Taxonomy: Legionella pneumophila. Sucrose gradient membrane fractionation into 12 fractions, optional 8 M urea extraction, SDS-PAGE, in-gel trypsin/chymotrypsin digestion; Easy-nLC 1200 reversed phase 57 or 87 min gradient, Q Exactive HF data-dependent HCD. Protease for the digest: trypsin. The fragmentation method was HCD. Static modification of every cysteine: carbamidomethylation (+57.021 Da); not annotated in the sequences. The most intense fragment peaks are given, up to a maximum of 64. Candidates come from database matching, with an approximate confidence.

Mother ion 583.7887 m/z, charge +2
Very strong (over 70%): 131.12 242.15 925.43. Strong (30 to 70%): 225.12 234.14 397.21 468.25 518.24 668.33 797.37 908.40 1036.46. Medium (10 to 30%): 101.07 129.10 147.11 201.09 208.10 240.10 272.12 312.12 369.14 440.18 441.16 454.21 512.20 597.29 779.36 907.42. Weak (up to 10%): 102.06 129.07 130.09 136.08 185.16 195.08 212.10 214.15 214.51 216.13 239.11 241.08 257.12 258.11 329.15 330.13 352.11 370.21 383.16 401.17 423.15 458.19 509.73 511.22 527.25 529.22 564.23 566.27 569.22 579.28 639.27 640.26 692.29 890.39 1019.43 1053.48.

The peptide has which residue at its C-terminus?
Lysine (K).

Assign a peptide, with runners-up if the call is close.
IQQEAEAYSK - 99%

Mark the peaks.
925.43 (y(8)), 242.15 (b(2)), 908.40 (y(8)-NH3), 518.24 (y(9)-H2O(2+)), 225.12 (b(2)-NH3), 797.37 (y(7)), 468.25 (y(4)), 668.33 (y(6)), 234.14 (y(2)), 397.21 (y(3)), 1036.46 (y(9)-NH3), 907.42 (y(8)-H2O), 597.29 (y(5)), 240.10 (internal-QE-H2O), 454.21 (y(8)-H2O(2+)), 129.10 (y(1)-H2O), 147.11 (y(1)), 101.07 (immonium Q), 272.12 (internal-AEA), 201.09 (internal-EA), 779.36 (y(7)-H2O), 312.12 (internal-EAE-H2O), 370.21 (b(3)), 1053.48 (y(9)), 214.15 (a(2)), 258.11 (internal-QE), 257.12 (internal-QQ), 136.08 (immonium Y), 579.28 (y(5)-H2O), 216.13 (y(2)-H2O), 130.09 (y(1)-NH3), 401.17 (internal-EAEA), 458.19 (internal-QEAE), 329.15 (internal-QEA), 102.06 (immonium E), 527.25 (y(9)(2+)), 330.13 (internal-EAE)